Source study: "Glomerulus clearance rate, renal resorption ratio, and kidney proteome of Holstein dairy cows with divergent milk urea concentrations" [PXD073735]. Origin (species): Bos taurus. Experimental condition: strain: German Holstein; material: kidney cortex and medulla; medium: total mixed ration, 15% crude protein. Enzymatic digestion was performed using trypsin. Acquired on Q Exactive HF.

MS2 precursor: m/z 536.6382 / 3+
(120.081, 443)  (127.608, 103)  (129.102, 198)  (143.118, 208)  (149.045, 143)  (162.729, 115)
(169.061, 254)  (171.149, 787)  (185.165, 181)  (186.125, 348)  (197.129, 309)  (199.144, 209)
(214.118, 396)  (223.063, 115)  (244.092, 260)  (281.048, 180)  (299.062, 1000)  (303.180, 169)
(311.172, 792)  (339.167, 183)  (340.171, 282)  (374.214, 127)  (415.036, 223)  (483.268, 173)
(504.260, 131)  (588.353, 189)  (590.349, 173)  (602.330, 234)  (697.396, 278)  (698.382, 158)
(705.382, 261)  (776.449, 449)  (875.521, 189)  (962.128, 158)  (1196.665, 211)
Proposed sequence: VVNVSSFVSVN[+0.9840]SLKK
Probability: 85%
Next best: none
Modified residues: deamidation on N11
Chemical formula: C72H122N18O23
Precursor error: -0.2 ppm
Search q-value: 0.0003
Source protein: Carbonyl reductase [NADPH] 1 (CBR1, Q3SZD7)
Protein positions: 135-149
Protein's organism: Bos taurus
Neutral mass: 1606.893 Da
Order not fixed by the main ion series: N3-F7, S9-V10, N11-K15
Fragment assignments:
  120.081 immonium F
  129.102 y1-H2O
  171.149 a2
  199.144 b2
  590.349 y5
  705.382 y13 2+
  776.449 y7
  875.521 y8